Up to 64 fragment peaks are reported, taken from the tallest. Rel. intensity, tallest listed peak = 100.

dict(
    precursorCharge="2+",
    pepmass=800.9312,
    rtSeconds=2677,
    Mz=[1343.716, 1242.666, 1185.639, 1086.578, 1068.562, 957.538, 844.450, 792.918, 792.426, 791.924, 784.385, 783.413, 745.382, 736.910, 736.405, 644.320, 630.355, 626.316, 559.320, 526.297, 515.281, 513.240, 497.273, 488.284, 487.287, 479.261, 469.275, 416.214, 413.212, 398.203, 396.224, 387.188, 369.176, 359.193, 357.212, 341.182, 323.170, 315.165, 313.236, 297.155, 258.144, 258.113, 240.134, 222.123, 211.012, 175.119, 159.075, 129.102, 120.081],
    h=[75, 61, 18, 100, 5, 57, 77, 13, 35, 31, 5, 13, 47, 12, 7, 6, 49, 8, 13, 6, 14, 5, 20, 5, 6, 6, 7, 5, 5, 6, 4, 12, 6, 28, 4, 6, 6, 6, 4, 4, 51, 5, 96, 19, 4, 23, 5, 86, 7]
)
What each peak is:
- y1 +R, 175.12
- y4 +LAE, 488.28
- y5 +A, 559.32
- y6 +A, 630.36
- y7 +D, 745.38
- y8 +V, 844.45
- y9 +I, 957.54
- y10 +E, 1086.58
- y11 +V, 1185.64
- y12 +G, 1242.67
- y13 +T, 1343.72
- y14^2 +K, 736.41
- b2 +EK, 258.14
- b3 +T, 359.19
- b4 +G, 416.21
- b5 +V, 515.28
- b6 +E, 644.32
- y10-H2O, 1068.56
- b2-H2O, 240.13
- b3-H2O, 341.18
- b4-H2O, 398.20
- b5-H2O, 497.27
- b6-H2O, 626.32
- a5, 487.29
- prec-H2O^2, 791.92
- internal-TG, 159.08
- internal-TGVE, 387.19
- prec-H2O^2 13C, 792.43
Top candidate: EKTGVEIVDAALAER (very strong, 99%)
Molecular formula: C68H117N19O25 | Precursor error: +0.7 ppm | Share of listed intensity explained: 79% | Cleavages seen: 12 of 14 | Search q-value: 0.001 | Organism: Amycolatopsis mediterranei | Neutral mass: 1599.848 Da | Order taken from the database: L12-E14

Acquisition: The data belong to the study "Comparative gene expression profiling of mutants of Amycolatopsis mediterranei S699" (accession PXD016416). Derived from Amycolatopsis mediterranei S699. The sample: material: cells. Digestion protease: trypsin. The measurements were made on Q Exactive.